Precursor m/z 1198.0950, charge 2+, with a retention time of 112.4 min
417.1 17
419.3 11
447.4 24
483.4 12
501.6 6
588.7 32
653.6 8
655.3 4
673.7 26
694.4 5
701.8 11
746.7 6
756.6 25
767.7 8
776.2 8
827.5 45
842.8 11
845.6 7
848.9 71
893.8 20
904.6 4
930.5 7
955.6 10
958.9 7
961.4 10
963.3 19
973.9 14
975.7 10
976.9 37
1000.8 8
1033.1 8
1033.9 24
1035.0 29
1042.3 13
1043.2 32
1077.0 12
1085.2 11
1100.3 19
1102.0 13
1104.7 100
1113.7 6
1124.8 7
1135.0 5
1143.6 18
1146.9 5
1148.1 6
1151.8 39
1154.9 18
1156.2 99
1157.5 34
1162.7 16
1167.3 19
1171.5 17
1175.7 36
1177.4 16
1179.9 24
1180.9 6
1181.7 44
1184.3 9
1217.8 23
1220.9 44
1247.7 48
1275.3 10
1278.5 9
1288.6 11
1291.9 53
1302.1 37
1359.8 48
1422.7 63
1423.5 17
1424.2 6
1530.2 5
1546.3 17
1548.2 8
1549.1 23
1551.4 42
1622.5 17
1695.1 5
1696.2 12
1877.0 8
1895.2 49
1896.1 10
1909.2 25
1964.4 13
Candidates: {"[Carbamidomethyl]-VAMQDATAQMAMLQFISSGLPK": "40%", "VAM[Carbamidomethyl]QDATAQMAMLQFISSGLPK": "20%", "VAMQD[Carbamidomethyl]ATAQMAMLQFISSGLPK": "10%"}
The doubt is over which residue is modified.
Observed mass: 2394.175 Da
Matched peaks under the best match: y5 at 501.6, y6 at 588.7, b6-H2O at 655.3, b6 at 673.7, y7 at 701.8, a7 at 746.7, b7-H2O at 756.6, y14++ at 776.2, b8-H2O at 827.5, b8 at 845.6, y8 at 848.9, y9-H2O at 958.9, b9 at 973.9, y9 at 976.9, b10 at 1104.7, b11 at 1175.7, y11 at 1220.9, y12 at 1291.9, y13 at 1422.7, y13 isotope at 1423.5, b14-H2O at 1530.2, b15 at 1695.1, b17-H2O at 1877.0, b17 at 1895.2, b17 isotope at 1896.1, y18 at 1909.2

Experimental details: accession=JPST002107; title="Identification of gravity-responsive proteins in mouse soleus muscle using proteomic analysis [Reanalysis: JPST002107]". organism=Mus musculus. Experimental condition: strain: C57BL/6J; material: soleus muscle; treatment: hypergravity. Proteolysis was carried out with trypsin. Instrument for these spectra: LTQ Orbitrap Elite. Fragment m/z values are accurate only to about 0.5.